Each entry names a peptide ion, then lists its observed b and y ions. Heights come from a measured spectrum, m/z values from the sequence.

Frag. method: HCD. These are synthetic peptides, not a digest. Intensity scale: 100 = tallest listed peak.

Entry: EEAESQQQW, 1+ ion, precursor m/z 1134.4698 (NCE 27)
- 205.097/59 "y1"
- 259.092/15 "b2"
- 330.130/30 "b3"
- 333.156/37 "y2"
- 459.172/50 "b4"
- 461.214/54 "y3"
- 546.204/24 "b5"
- 589.273/17 "y4"
- 674.263/59 "b6"
- 676.305/27 "y5"
- 802.321/100 "b7"
- 805.348/6 "y6"
- 876.385/18 "y7"
- 930.380/71 "b8"

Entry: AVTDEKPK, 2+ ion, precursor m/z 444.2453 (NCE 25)
- 147.113/78 "y1"
- 171.113/28 "b2"
- 244.166/45 "y2"
- 308.669/12 "y5 2+"
- 359.193/71 "y6 2+"
- 371.193/39 "b7 2+"
- 372.261/19 "y3"
- 501.303/39 "y4"
- 616.330/100 "y5"
- 741.378/13 "b7"

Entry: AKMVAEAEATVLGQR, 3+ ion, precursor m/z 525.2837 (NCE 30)
- 175.119/11 "y1"
- 200.139/12 "b2"
- 237.145/5 "y4 2+"
- 251.146/4 "b5 2+"
- 286.679/1 "y5 2+"
- 303.178/4 "y2"
- 331.180/4 "b3"
- 360.199/81 "y3"
- 415.707/4 "b8 2+"
- 430.248/7 "b4"
- 473.283/100 "y4"
- 501.285/5 "b5"
- 501.750/4 "b10 2+"
- 572.352/34 "y5"
- 630.328/13 "b6"
- 673.399/32 "y6"
- 701.365/11 "b7"
- 744.436/15 "y7"
- 830.408/17 "b8"
- 873.479/4 "y8"
- 901.445/11 "b9"
- 944.516/1 "y9"
- 1002.492/10 "b10"
- 1101.561/5 "b11"

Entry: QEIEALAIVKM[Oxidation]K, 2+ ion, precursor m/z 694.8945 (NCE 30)
- 147.113/22 "y1"
- 258.108/99 "b2"
- 294.148/55 "y2"
- 371.193/40 "b3"
- 409.762/2 "y7 2+"
- 422.243/61 "y3"
- 445.281/13 "y8 2+"
- 500.235/13 "b4"
- 509.802/12 "y9 2+"
- 521.312/61 "y4"
- 566.344/24 "y10 2+"
- 571.272/15 "b5"
- 621.842/5 "b11 2+"
- 630.865/8 "y11 2+"
- 634.396/43 "y5"
- 684.356/5 "b6"
- 705.433/100 "y6"
- 755.393/14 "b7"
- 818.517/61 "y7"
- 868.477/5 "b8"
- 889.554/74 "y8"
- 1018.597/74 "y9"
- 1131.681/60 "y10"
- 1260.723/5 "y11"

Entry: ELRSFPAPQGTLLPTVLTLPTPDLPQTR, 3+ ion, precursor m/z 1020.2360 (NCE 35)
- 175.119/8 "y1"
- 243.134/1 "b2"
- 276.167/2 "y2"
- 399.235/3 "b3"
- 401.216/1 "b7 2+"
- 413.725/5 "y7 2+"
- 449.743/2 "b8 2+"
- 486.267/2 "b4"
- 501.278/20 "y4"
- 513.772/3 "b9 2+"
- 542.283/4 "b10 2+"
- 592.807/7 "b11 2+"
- 614.362/74 "y5"
- 633.336/9 "b5"
- 705.891/3 "b13 2+"
- 729.389/3 "y6"
- 730.388/3 "b6"
- 801.425/30 "b7"
- 826.442/15 "y7"
- 927.489/3 "y8"
- 1024.542/100 "y9"
- 1026.537/11 "b9"
- 1083.558/3 "b10"
- 1137.626/8 "y10"
- 1184.606/6 "b11"
- 1238.674/12 "y11"
- 1297.690/15 "b12"
- 1351.758/6 "y12"
- 1410.774/27 "b13"
- 1551.874/1 "y14"
- 1608.874/1 "b15"
- 1648.927/7 "y15"

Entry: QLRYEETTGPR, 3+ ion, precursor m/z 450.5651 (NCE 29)
- 136.589/1 "y2 2+"
- 165.100/1 "y3 2+"
- 175.119/11 "y1"
- 215.624/8 "y4 2+"
- 242.150/1 "b2"
- 266.148/3 "y5 2+"
- 272.172/16 "y2"
- 329.193/67 "y3"
- 345.682/1 "b5 2+"
- 398.251/2 "b3"
- 410.203/4 "b6 2+"
- 430.241/100 "y4"
- 531.289/58 "y5"
- 554.773/23 "y9 2+"
- 561.314/2 "b4"
- 588.288/1 "b10 2+"
- 611.315/24 "y10 2+"
- 660.331/20 "y6"
- 690.357/11 "b5"
- 789.374/2 "y7"
- 819.400/13 "b6"
- 920.447/1 "b7"
- 952.437/2 "y8"

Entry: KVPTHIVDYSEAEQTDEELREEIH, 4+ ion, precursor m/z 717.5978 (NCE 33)
- 156.077/100 "y1"
- 228.171/12 "b2"
- 269.161/19 "y2"
- 282.169/14 "b5 2+"
- 325.223/2 "b3"
- 338.711/9 "b6 2+"
- 388.245/2 "b7 2+"
- 398.203/2 "y3"
- 398.719/3 "y6 2+"
- 426.271/2 "b4"
- 445.758/11 "b8 2+"
- 463.241/3 "y7 2+"
- 527.290/2 "b9 2+"
- 527.762/8 "y8 2+"
- 563.330/22 "b5"
- 570.806/2 "b10 2+"
- 585.275/6 "y9 2+"
- 635.327/4 "b11 2+"
- 635.799/14 "y10 2+"
- 670.846/3 "b12 2+"
- 676.414/4 "b6"
- 683.347/7 "y5"
- 691.320/11 "b18 3+"
- 699.828/10 "y11 2+"
- 735.367/1 "b13 2+"
- 764.350/10 "y12 2+"
- 775.482/1 "b7"
- 796.431/6 "y6"
- 799.396/1 "b14 2+"
- 799.868/15 "y13 2+"
- 814.707/4 "y20 3+"
- 848.389/1 "y21 3+"
- 864.390/5 "y14 2+"
- 880.740/4 "y22 3+"
- 890.509/5 "b8"
- 907.906/8 "y15 2+"
- 925.474/5 "y7"
- 989.437/5 "y16 2+"
- 1046.951/6 "y17 2+"
- 1053.573/2 "b9"
- 1054.516/7 "y8"
- 1096.485/8 "y18 2+"
- 1140.605/1 "b10"
- 1153.027/3 "y19 2+"
- 1169.543/7 "y9"
- 1270.591/8 "y10"
- 1398.650/2 "y11"

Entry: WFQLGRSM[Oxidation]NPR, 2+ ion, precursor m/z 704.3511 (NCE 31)
- 175.119/60 "y1"
- 272.172/100 "y2"
- 334.155/78 "b2"
- 386.215/28 "y3"
- 462.214/64 "b3"
- 537.777/9 "y9 2+"
- 611.311/8 "y10 2+"
- 620.282/14 "y5"
- 788.420/27 "b6"
- 1022.488/11 "b8"
- 1136.531/37 "b9"

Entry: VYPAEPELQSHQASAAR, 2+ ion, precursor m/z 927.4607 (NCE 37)
- 175.119/9 "y1"
- 246.156/3 "y2"
- 263.139/13 "b2"
- 317.193/4 "y3"
- 360.192/4 "b3"
- 404.225/9 "y4"
- 414.210/1 "y8 2+"
- 431.229/1 "b4"
- 475.262/15 "y5"
- 478.239/2 "y9 2+"
- 534.781/10 "y10 2+"
- 560.271/1 "b5"
- 599.302/4 "y11 2+"
- 603.321/16 "y6"
- 647.829/38 "y12 2+"
- 712.350/2 "y13 2+"
- 740.380/21 "y7"
- 747.868/2 "y14 2+"
- 796.395/9 "y15 2+"
- 827.412/38 "y8"
- 955.470/31 "y9"
- 1068.554/23 "y10"
- 1197.597/9 "y11"
- 1294.650/100 "y12"
- 1423.692/9 "y13"
- 1494.729/10 "y14"
- 1591.782/15 "y15"

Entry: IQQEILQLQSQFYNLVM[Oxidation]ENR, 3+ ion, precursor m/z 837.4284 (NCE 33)
- 175.119/69 "y1"
- 242.150/100 "b2"
- 289.162/13 "y2"
- 370.208/20 "b3"
- 418.204/14 "y3"
- 499.251/35 "b4"
- 565.240/33 "y4"
- 612.335/49 "b5"
- 664.308/39 "y5"
- 777.392/19 "y6"
- 853.478/38 "b7"
- 891.435/50 "y7"
- 966.562/13 "b8"
- 1054.499/41 "y8"
- 1201.567/43 "y9"
- 1416.658/19 "y11"

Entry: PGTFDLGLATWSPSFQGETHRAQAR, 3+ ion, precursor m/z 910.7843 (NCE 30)
- 155.081/8 "b2"
- 175.119/7 "y1"
- 256.129/7 "b3"
- 403.198/5 "b4"
- 518.225/33 "b5"
- 742.871/15 "y13 2+"
- 786.387/25 "y14 2+"
- 801.414/16 "b8"
- 879.427/39 "y15 2+"
- 929.951/56 "y16 2+"
- 965.469/80 "y17 2+"
- 1022.011/24 "y18 2+"
- 1050.522/100 "y19 2+"
- 1107.064/43 "y20 2+"
- 1164.578/26 "y21 2+"
- 1238.112/17 "y22 2+"

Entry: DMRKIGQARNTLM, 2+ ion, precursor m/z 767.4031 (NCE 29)
- 247.075/1 "b2"
- 263.142/1 "y2"
- 403.176/3 "b3"
- 528.790/2 "b9 2+"
- 531.271/1 "b4"
- 566.319/1 "y10 2+"
- 585.812/1 "b10 2+"
- 636.336/1 "b11 2+"
- 644.369/4 "y11 2+"
- 692.878/5 "b12 2+"
- 701.376/5 "b6"
- 705.371/1 "y6"
- 709.890/100 "y12 2+"
- 833.430/1 "y7"
- 890.451/3 "y8"
- 1003.535/2 "y9"
- 1131.630/2 "y10"